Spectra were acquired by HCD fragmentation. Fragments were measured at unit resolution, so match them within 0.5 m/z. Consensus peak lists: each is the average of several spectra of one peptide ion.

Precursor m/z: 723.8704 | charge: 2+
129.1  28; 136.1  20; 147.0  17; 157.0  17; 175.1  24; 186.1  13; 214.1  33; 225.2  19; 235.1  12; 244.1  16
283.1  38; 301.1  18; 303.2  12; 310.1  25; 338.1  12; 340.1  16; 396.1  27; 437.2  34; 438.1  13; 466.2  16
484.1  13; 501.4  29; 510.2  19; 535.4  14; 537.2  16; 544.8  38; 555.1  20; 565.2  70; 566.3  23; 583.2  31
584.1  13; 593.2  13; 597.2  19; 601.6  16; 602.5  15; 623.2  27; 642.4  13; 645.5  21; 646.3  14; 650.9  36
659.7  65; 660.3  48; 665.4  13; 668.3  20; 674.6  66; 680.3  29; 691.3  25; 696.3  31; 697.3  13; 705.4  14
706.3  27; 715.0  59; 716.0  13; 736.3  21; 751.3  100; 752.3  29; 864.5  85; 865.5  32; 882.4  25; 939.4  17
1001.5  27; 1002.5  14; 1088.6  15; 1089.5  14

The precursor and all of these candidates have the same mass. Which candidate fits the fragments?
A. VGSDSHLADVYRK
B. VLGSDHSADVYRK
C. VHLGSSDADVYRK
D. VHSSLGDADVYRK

The peptide is VGSDSHLADVYRK (A). The number of matched b and y ions is 20 for A, 10 for B, 10 for C and 10 for D.

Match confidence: 0.99
Peak identities: 129.1 is a2 or y1-H2O, 136.1 is immonium Y, 147.0 is y1, 157.0 is b2, 244.1 is b3, 303.2 is y2, 466.2 is y3, 501.4 is y8 2+, 544.8 is y9 2+, 565.2 is y4, 566.3 is y4 isotope, 583.2 is b6, 584.1 is b6 isotope, 650.9 is b12 2+, 668.3 is a7, 674.6 is y12 2+, 680.3 is y5, 696.3 is b7, 697.3 is b7 isotope, 715.0 is precursor-H2O 2+, 751.3 is y6, 752.3 is y6 isotope, 864.5 is y7, 865.5 is y7 isotope, 882.4 is b9, 1001.5 is y8, 1002.5 is y8 isotope, 1088.6 is y9